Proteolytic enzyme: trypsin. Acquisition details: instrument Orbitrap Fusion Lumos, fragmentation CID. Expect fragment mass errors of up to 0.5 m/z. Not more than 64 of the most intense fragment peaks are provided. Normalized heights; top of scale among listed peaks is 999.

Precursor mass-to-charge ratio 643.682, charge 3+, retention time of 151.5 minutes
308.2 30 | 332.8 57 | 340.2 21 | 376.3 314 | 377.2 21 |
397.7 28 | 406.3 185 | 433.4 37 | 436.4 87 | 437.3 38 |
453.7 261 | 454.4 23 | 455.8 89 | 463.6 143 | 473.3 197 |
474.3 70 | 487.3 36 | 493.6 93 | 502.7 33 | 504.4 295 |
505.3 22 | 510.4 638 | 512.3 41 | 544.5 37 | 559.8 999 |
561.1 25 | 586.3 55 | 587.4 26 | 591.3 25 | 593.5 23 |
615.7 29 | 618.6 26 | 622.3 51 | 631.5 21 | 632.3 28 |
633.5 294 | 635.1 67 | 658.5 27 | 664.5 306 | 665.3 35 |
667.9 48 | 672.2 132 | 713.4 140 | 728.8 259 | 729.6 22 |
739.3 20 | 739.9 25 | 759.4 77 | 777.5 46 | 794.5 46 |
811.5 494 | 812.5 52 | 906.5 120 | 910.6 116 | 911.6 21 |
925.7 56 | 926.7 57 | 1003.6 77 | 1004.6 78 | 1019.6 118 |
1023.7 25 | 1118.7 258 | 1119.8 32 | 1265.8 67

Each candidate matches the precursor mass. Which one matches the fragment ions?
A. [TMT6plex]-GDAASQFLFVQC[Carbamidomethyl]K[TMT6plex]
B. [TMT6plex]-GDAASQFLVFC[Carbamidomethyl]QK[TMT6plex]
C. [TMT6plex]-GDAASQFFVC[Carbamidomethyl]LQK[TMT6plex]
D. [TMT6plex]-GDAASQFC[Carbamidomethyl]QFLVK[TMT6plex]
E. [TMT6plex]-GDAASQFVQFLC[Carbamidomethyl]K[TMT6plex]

Option B.

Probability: 99%
Annotated peaks: y(3)²⁺ 332.8 | y(1) 376.3 | y(1) M+1 377.2 | y(4)²⁺ 406.3 | b(7)²⁺ 453.7 | y(5)²⁺ 455.8 | b(3) 473.3 | b(3) M+1 474.3 | y(2) 504.4 | y(2) M+1 505.3 | b(8)²⁺ 510.4 | y(6)²⁺ 512.3 | b(4) 544.5 | b(9)²⁺ 559.8 | b(5) 631.5 | b(10)²⁺ 633.5 | y(3) 664.5 | y(3) M+1 665.3 | b(11)²⁺ 713.4 | y(10)²⁺ 728.8 | b(6) 759.4 | b(12)²⁺ 777.5 | y(4)-NH3 794.5 | y(4) 811.5 | y(4) M+1 812.5 | b(7) 906.5 | y(5) 910.6 | y(5) M+1 911.6 | b(8) 1019.6 | y(6) 1023.7 | b(9) 1118.7 | b(9) M+1 1119.8 | b(10) 1265.8